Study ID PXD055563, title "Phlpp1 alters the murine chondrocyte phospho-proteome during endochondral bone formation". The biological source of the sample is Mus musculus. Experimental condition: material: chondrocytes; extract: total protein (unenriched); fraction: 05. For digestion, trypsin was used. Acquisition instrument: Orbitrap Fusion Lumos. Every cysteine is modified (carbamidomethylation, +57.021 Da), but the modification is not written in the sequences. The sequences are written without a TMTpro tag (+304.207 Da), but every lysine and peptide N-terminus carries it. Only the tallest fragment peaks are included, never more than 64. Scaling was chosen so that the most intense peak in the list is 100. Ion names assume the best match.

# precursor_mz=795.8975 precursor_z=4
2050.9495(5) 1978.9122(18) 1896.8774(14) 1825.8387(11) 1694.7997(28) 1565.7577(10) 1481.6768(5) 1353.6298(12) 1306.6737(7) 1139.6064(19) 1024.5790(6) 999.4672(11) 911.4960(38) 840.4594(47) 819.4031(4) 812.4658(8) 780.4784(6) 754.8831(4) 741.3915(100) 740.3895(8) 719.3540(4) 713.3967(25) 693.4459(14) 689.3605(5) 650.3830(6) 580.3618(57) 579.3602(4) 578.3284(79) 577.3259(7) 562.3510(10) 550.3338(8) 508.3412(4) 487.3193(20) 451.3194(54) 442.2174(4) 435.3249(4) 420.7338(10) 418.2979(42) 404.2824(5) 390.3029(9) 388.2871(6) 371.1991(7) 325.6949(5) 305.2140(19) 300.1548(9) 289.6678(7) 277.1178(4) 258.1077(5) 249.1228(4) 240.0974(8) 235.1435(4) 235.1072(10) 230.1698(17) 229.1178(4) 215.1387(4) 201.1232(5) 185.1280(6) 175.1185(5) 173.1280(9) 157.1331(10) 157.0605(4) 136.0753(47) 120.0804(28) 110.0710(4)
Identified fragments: y1 +K (451.3194), y2 +E (580.3618), y3 +L (693.4459), y4 +S (780.4784), b1 +L (418.2979), b2 +C (578.3284), b3 +Y (741.3915), b4 +V (840.4594), b5 +A (911.4960), b6 +L (1024.5790), b10 (1565.7577), b11 +E (1694.7997), b12 +M (1825.8387), b13 +A (1896.8774), y2-H2O (562.3510), b15-H2O (2050.9495), a1 (390.3029), a2 (550.3338), a3 (713.3967), a4 (812.4658), internal AL-CO (157.1331), internal SL-CO (173.1280), internal AL (185.1280), internal SL (201.1232), internal EQ-H2O (240.0974), internal FE-CO (249.1228), internal EQ (258.1077), internal FE (277.1178), immonium F (120.0804), immonium Y (136.0753), whole tag (305.2140)
Best candidate: LCYVALDFEQEMATAASSSSLEK plus a sodium ion in place of a proton (+21.982 Da), site not determined (confidence 90%)
Neutral mass: 3179.561 Da